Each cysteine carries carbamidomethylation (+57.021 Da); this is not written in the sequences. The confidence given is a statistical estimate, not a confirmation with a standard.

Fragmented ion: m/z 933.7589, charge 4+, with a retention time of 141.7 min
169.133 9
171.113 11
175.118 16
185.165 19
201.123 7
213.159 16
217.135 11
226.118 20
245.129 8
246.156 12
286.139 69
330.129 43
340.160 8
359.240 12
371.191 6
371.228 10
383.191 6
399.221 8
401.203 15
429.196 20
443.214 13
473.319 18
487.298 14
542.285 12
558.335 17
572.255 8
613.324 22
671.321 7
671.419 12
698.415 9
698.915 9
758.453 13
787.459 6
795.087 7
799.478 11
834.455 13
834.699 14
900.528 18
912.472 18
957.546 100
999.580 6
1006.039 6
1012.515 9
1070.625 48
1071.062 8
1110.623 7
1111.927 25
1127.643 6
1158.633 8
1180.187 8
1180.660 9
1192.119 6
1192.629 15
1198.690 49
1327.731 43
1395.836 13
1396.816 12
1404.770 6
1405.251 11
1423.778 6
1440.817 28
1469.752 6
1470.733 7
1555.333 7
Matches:
1. VADLPQNSVTSFDLRPAPAQLAEIAQQLGLDGLRK 0.90
Modified residues: none
Formula: C164H271N47O52
Mass error: +1.6 ppm
Backbone bonds with an ion: 10 of 34
Organism: Ruegeria pomeroyi
Precursor neutral mass: 3731.006 Da
Labelled peaks:
b3 286.14
y11 1198.69
y13 1440.82
y31³⁺ 1111.93
y4 473.32
y7 758.45
b2 171.11
a4 371.23
b4 399.22
internal-PQN 340.16
y10-NH3 1110.62
y13-NH3 1423.78
y10 1127.64
y26²⁺ 1404.77
y9 999.58

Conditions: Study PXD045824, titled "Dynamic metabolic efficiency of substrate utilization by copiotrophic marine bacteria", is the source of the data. The study covers Alteromonas macleodii and Ruegeria pomeroyi DSS-3. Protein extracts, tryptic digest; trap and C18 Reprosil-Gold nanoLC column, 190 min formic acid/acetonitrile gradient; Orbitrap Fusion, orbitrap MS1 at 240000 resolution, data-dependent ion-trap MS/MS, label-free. Conditions of this sample: strain: DSS-3; material: cells; medium: glucose + acetate. Peptides were produced with trypsin as the protease. Instrument of acquisition: Orbitrap Fusion.